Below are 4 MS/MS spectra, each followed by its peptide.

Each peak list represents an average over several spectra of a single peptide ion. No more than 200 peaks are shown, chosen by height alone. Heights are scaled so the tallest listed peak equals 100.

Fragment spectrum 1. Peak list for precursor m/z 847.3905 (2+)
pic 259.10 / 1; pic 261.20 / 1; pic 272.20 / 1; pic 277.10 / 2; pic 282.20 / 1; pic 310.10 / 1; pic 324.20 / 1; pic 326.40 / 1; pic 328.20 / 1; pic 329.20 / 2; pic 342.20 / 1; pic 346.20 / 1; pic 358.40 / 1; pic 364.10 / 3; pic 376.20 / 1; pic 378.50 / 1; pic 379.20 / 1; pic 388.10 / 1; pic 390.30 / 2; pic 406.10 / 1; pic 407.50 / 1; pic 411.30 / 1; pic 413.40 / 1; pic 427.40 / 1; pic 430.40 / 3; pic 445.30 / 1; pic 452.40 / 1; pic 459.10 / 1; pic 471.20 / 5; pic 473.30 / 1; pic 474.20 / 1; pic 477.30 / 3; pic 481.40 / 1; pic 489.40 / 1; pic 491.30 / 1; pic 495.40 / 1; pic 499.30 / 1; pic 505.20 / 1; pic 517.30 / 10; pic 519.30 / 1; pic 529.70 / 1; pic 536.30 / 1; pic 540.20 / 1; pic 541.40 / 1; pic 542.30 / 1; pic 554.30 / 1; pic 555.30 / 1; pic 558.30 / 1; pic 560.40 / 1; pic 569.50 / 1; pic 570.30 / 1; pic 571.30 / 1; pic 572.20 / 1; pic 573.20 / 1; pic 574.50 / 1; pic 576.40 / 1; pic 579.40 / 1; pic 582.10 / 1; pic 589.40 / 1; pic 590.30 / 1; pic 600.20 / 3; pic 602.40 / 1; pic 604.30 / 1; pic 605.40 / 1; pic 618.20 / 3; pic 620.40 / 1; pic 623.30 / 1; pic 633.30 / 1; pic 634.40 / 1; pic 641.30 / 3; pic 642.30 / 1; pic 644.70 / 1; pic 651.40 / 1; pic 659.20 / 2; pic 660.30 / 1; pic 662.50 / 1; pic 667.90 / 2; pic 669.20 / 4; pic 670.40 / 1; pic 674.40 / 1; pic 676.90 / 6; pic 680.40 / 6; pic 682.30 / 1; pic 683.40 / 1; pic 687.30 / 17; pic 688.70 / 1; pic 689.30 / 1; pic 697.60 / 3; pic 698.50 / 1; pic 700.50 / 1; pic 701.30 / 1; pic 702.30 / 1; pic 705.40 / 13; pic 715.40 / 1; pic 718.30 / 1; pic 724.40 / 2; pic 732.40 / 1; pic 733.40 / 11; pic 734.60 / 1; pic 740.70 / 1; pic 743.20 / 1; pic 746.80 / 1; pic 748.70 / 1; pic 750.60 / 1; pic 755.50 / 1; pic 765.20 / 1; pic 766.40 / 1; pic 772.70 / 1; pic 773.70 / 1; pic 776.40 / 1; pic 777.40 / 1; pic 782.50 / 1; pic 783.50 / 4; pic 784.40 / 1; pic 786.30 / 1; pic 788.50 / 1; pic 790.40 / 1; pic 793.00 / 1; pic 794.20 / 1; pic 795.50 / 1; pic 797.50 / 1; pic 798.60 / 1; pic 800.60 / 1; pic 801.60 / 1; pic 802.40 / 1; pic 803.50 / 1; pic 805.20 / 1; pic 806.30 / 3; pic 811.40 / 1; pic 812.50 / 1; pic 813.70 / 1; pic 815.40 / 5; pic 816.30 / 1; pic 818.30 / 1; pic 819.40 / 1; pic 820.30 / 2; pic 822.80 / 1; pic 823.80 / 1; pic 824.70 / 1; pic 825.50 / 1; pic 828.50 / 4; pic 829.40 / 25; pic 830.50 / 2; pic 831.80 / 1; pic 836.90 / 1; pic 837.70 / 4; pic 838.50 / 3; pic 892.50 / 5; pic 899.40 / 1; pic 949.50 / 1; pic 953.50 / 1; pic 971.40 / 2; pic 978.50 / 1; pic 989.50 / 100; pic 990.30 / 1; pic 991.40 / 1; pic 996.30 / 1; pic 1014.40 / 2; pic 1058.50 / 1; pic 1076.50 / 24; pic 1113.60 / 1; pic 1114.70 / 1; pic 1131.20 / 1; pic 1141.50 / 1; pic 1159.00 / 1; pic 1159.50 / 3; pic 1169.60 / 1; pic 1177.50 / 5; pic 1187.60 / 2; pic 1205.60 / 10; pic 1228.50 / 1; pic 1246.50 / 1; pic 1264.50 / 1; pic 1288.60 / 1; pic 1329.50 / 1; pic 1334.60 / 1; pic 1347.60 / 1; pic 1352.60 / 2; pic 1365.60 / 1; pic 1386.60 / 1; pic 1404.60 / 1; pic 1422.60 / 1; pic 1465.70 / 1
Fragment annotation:
329.20 → y3
430.40 → y4
517.30 → y5
680.40 → y6
892.50 → y8
989.50 → y9
1076.50 → y10
1205.60 → y11
1352.60 → y12
676.90 → y12(2+)
733.40 → y13(2+)
618.20 → b5
705.40 → b6
1177.50 → b10
971.40 → y9-H2O
724.40 → y13-H2O(2+)
471.20 → b4-H2O
600.20 → b5-H2O
687.30 → b6-H2O
1159.50 → b10-H2O
Peptide: EVLM(ox)ESPPDYSTGPR (prob. 0.99)

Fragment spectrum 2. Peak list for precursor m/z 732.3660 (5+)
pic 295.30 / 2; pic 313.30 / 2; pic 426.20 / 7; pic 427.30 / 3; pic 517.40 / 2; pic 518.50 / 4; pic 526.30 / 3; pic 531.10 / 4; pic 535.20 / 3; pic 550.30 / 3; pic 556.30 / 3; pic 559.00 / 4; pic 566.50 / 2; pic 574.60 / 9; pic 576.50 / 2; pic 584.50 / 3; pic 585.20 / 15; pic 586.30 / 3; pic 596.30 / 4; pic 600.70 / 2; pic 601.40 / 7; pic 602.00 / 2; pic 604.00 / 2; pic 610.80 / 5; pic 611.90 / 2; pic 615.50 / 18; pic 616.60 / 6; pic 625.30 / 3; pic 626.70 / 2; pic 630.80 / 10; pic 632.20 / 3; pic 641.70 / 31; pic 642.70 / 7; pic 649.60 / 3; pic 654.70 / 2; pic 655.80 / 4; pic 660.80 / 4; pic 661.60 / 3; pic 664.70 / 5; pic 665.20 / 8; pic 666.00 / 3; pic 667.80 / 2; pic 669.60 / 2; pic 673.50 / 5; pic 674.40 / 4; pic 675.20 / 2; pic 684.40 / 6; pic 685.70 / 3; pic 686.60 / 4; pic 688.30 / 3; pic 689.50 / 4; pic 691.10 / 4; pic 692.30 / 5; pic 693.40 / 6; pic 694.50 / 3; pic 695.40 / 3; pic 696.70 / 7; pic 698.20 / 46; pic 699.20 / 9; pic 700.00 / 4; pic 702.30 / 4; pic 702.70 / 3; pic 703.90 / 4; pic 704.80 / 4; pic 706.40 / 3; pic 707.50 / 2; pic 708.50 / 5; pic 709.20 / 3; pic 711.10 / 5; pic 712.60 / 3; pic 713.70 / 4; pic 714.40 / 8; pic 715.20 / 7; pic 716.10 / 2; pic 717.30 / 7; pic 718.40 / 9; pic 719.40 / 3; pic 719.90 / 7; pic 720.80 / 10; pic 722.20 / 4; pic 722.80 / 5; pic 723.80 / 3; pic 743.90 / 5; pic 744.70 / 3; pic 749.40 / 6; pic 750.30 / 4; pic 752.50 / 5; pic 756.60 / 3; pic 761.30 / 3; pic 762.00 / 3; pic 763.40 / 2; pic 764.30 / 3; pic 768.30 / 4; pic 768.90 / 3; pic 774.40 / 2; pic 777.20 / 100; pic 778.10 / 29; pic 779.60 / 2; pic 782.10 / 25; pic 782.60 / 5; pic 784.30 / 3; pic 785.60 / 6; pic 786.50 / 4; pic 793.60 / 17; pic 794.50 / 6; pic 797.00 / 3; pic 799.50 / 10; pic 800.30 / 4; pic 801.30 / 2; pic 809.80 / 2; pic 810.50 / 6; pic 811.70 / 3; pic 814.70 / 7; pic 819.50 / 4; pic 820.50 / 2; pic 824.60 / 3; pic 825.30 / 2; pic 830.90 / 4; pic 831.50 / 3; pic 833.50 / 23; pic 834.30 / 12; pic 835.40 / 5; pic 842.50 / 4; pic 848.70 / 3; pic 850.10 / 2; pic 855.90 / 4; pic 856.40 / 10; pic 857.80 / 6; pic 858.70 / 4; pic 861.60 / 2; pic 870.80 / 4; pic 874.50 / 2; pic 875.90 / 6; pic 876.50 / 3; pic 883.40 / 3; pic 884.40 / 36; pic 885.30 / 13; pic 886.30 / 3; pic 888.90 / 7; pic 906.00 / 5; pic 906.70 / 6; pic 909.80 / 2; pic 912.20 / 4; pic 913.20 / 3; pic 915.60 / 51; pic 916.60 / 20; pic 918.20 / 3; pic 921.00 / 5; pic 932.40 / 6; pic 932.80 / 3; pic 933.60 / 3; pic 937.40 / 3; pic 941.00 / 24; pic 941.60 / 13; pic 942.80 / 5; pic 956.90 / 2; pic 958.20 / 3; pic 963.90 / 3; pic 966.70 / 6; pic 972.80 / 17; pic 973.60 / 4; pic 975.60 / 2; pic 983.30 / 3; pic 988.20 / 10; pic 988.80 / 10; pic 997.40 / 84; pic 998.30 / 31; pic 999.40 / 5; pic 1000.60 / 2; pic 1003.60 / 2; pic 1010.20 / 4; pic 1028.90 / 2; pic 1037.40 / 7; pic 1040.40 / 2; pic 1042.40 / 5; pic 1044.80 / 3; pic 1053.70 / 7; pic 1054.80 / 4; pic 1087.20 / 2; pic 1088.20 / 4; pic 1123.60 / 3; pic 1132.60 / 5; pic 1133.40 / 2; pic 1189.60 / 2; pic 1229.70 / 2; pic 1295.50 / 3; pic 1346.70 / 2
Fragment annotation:
526.30 → y4
585.20 → y9(2+)
641.70 → y10(2+)
698.20 → y11(2+)
777.20 → y13(2+)
833.50 → y14(2+)
972.80 → y16(2+)
535.20 → b4
761.30 → b6
615.50 → b10(2+)
793.60 → b13(2+)
997.40 → b16(2+)
988.20 → b16-H2O(2+)
Peptide: C(cam)C(cam)TLPEAQRLPC(cam)VEDYLSAILNRLC(cam)VLHEK (prob. 0.99)

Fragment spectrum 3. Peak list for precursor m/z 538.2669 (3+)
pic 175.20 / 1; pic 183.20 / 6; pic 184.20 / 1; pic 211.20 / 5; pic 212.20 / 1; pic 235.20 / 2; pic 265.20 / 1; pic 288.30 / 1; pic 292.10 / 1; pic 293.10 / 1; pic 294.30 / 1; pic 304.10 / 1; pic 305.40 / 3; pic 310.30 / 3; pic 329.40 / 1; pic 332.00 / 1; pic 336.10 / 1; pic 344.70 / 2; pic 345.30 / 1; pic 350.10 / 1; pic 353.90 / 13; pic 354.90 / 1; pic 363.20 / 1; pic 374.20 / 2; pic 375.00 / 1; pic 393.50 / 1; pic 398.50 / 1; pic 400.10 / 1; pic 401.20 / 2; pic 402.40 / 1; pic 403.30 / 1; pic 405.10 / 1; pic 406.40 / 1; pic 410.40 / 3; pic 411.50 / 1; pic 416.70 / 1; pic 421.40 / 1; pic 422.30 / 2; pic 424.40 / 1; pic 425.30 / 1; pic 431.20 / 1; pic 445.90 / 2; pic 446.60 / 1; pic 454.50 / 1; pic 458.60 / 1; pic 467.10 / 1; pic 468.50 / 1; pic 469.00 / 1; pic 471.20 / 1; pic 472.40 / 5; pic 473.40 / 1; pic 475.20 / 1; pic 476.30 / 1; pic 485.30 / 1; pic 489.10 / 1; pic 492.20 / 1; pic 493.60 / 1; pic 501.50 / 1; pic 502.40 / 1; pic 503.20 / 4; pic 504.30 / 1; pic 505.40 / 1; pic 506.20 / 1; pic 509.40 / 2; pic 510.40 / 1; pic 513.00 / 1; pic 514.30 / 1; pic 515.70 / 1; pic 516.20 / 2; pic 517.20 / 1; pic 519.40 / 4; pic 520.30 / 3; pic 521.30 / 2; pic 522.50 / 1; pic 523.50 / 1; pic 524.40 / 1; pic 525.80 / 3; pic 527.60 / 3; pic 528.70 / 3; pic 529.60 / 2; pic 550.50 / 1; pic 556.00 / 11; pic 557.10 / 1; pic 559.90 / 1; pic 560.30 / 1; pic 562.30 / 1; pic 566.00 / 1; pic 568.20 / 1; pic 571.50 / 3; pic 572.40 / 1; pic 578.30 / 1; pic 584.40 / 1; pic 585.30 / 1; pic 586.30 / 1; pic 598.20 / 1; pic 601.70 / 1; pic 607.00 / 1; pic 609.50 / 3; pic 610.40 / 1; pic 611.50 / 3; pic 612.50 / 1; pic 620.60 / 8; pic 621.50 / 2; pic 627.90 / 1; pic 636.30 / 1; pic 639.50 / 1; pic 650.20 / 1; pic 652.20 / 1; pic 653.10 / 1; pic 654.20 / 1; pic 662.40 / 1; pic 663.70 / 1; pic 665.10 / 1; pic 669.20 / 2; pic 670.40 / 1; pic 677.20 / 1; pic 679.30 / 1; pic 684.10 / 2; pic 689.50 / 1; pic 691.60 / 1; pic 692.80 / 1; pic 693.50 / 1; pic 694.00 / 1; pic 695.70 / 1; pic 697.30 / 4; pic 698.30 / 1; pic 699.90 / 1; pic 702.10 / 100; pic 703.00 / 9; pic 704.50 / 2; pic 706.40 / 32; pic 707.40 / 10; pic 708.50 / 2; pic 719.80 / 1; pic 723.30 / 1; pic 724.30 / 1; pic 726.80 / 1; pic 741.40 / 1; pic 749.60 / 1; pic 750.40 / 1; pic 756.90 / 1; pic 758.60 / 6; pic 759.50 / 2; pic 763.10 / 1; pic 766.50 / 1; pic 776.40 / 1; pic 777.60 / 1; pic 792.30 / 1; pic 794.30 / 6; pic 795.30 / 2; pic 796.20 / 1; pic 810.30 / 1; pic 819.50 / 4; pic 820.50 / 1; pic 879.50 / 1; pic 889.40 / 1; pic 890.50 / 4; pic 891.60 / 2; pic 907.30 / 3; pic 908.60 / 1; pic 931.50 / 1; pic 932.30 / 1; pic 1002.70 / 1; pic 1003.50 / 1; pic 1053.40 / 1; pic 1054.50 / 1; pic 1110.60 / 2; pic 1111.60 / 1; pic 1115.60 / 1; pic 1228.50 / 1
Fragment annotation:
706.40 → y7
353.90 → y7(2+)
819.50 → y8
890.50 → y9
702.10 → y14(2+)
211.20 → b2
794.30 → b8
707.40 → y7+i
795.30 → b8+i
820.50 → y8+i
891.60 → y9+i
Peptide: E(pyro)VQAGQQALAAAQCSR (prob. 0.98)

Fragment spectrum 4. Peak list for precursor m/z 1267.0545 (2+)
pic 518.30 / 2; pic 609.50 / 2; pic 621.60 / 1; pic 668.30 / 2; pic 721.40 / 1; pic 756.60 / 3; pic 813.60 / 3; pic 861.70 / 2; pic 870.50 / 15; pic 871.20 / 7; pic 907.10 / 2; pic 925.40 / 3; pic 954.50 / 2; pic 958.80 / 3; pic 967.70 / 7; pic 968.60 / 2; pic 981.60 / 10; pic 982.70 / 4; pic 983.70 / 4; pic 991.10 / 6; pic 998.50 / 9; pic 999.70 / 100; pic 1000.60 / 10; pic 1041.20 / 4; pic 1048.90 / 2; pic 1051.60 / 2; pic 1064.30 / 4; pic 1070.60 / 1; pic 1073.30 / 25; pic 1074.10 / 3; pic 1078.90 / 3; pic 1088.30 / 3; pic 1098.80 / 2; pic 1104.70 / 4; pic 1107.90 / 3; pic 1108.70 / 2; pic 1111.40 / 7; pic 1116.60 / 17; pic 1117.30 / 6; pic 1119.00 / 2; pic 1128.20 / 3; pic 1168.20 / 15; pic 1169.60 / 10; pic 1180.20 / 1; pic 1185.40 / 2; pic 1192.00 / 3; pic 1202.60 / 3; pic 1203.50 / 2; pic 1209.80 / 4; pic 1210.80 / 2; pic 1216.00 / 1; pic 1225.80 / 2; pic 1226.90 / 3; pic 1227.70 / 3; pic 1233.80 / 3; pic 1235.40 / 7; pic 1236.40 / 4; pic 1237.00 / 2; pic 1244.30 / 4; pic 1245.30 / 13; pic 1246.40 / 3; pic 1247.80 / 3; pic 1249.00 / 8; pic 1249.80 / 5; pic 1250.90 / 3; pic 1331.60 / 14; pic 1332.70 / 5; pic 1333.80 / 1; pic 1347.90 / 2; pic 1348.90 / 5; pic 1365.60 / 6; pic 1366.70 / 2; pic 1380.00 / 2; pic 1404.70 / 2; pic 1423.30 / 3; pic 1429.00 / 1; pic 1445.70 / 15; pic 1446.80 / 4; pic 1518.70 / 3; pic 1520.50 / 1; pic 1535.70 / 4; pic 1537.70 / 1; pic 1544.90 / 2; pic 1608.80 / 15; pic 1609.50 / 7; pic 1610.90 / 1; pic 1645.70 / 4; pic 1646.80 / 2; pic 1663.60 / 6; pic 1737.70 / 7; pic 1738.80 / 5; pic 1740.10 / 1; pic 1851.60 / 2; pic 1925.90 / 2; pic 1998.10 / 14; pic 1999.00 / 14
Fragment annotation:
609.50 → y5
813.60 → y7
870.50 → y8
998.50 → y9
1331.60 → y12
1445.70 → y13
1608.80 → y14
1737.70 → y15
1998.10 → y17
999.70 → y17(2+)
1073.30 → y18(2+)
1116.60 → y19(2+)
1209.80 → y20(2+)
925.40 → b7
1088.30 → b8
1202.60 → b9
1365.60 → b10
1535.70 → b12
1663.60 → b13
981.60 → y9-NH3
1185.40 → b9-NH3
1518.70 → b12-NH3
1645.70 → b13-H2O
982.70 → y9-NH3+i
1203.50 → b9+i
1332.70 → y12+i
1366.70 → b10+i
1446.80 → y13+i
1738.80 → y15+i
1999.00 → y17+i
Peptide: DWSFPYEYNYGLQGGM(ox)SFLDK (prob. 0.99)

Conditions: Species of origin: Rattus norvegicus. Fragmentation by CID. Low-resolution MS/MS; allow 0.5 m/z on fragment masses.